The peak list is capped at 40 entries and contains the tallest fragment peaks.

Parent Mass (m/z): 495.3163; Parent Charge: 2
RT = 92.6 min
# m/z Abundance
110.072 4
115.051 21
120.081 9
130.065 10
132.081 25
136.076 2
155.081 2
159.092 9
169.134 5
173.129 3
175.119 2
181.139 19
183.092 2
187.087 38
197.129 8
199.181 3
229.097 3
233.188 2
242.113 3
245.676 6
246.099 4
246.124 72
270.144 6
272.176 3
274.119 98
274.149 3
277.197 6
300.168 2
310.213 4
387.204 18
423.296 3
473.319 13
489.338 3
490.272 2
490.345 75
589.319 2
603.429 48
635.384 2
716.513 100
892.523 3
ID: SWLLPVIR[Label:13C(6)]
How sure: high
Modifications: a heavy SILAC label on R8
Calculated mass: 988.6165 Da
Error: +1.5 ppm
Explained intensity: 76%
Cleavages seen: 4 of 7
Protein: RRP12-like protein (RRP12, Q5JTH9)
Organism: Homo sapiens
Ion assignments: 159.092 (imm(W)), 169.134 (int. PV-28), 181.139 (y1), 197.129 (int. PV), 245.676 (y4^2), 246.124 (a2), 272.176 (int. WL-28), 274.119 (b2), 277.197 (y2-17), 300.168 (int. WL), 310.213 (int. LPV), 387.204 (b3), 423.296 (int. LLPV), 473.319 (y4-17), 490.345 (y4), 603.429 (y5), 716.513 (y6)

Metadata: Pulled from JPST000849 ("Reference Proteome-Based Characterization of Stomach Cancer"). Organism of origin: Homo sapiens. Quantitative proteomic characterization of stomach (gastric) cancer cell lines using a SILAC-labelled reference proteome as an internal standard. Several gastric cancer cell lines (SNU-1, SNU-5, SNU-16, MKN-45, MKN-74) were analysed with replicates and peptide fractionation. Experimental condition: strain: SNU-1; material: cells; health: stomach cancer; fraction: fraction 7. Protease: trypsin. Which instrument and fragmentation? Q Exactive and HCD.